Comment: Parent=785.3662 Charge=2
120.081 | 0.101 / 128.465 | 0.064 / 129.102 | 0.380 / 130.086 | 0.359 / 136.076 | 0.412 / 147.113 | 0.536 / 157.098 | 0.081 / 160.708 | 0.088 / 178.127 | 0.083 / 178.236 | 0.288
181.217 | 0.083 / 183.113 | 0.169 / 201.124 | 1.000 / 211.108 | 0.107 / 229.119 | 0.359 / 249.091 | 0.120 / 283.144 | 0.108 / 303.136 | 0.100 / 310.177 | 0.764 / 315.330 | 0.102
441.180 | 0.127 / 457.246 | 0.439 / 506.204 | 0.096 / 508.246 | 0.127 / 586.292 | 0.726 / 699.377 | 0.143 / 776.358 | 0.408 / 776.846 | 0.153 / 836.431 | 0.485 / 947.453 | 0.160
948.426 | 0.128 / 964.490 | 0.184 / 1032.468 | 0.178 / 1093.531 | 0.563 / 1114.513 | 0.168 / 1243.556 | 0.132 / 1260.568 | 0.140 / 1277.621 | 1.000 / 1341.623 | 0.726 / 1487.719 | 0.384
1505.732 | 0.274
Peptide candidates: {"EVTM(ox)EQHIEFYK": "99%"}
Mods: oxidation on M4
Monoisotopic mass: 1568.7181 Da
Precursor error: -0.2 ppm
Cleavages seen: 9 of 11
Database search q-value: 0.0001
Source protein: Heat shock protein 75 kDa, mitochondrial (LOC113508241, A0A7E5X1F1)
Location: 299-310
Protein's organism: Trichoplusia ni
Measured neutral mass: 1568.718 Da
Residues the ladder does not order: E1-V2, T3-M4
Explained peaks: y1 at 147.113; y2 at 310.177; y3 at 457.246; y4 at 586.292; y5 at 699.377; y6 at 836.431; y7 at 964.490; y8 at 1093.531; y10 at 1341.623; b2 at 229.119; b10 at 1260.568; y1-H2O at 129.102; y1-NH3 at 130.086; y7-NH3 at 947.453; y10-CH4SO at 1277.621; b2-H2O at 211.108; a2 at 201.124; p-H2O^2+ at 776.358; p-NH3^2+ at 776.846; int(TM(ox)) at 249.091; immonium F at 120.081; immonium Y at 136.076

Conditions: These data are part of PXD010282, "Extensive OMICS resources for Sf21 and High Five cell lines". Species in the dataset: Spodoptera frugiperda and Trichoplusia ni. Sample details: strain: High Five; material: cells; extract: tryptic peptides, high pH reversed-phase prefractionated; method: MaxQuant Andromeda peak list, HCD FTMS. Enzyme: trypsin. These are deconvoluted peaks, so an ion of higher charge, the precursor included, can appear at its 1+ m/z.